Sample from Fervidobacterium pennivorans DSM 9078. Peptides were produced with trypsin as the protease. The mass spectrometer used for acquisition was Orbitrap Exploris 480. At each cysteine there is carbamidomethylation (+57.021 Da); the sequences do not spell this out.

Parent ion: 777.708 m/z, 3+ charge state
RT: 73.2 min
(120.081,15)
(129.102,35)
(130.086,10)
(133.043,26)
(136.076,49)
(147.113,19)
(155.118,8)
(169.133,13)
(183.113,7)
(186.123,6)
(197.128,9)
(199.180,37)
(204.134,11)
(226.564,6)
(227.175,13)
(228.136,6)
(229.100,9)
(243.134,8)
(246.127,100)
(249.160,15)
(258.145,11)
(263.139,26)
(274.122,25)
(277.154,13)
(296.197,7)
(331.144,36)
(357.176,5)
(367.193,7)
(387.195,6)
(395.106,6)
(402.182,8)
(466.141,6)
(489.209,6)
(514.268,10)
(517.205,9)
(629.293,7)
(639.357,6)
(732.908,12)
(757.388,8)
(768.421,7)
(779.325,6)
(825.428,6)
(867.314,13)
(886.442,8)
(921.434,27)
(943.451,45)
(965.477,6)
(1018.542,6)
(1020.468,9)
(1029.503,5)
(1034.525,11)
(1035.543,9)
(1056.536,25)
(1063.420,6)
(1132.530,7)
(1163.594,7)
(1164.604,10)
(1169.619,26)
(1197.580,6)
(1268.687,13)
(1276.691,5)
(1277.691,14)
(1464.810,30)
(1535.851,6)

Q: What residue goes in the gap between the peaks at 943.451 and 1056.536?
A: They sit 113.085 apart, and that matches leucine or isoleucine (L/I) (residue mass 113.084).

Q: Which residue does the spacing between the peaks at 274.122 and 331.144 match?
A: The gap equals 57.022 and corresponds to glycine (G), which has a residue mass of 57.021.

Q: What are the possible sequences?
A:
- CLGACSM[Oxidation]APVVLIGEKDFYGK: 99%

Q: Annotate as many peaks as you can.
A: 147.113 y(1), 204.134 y(2), 367.193 y(3), 514.268 y(4), 629.293 y(5), 757.388 y(6), 943.451 y(8), 1056.536 y(9), 1169.619 y(10), 1268.687 y(11), 1464.810 y(13), 732.908 y(13)^2, 1535.851 y(14), 768.421 y(14)^2, 965.477 y(17)^2, 1029.503 y(19)^2, 274.122 b(2), 331.144 b(3), 402.182 b(4), 867.314 b(8), 129.102 y(1)-H2O, 130.086 y(1)-NH3, 186.123 y(2)-H2O, 133.043 a(1), 246.127 a(2), 169.133 internal PV-CO, 197.128 internal PV, 199.180 internal LI-CO, 227.175 internal LI, 258.145 internal EK, 296.197 internal PVV, 395.106 internal CSM[Oxidation], 466.141 internal ACSM[Oxidation], 120.081 imm(F), 136.076 imm(Y)
Probable co-eluting peptide: GGIEYLPTYYSYK (2+, m/z 777.38): 228.136 b(3), 357.176 b(4), 921.434 y(7), 1034.525 y(8), 1197.580 y(9)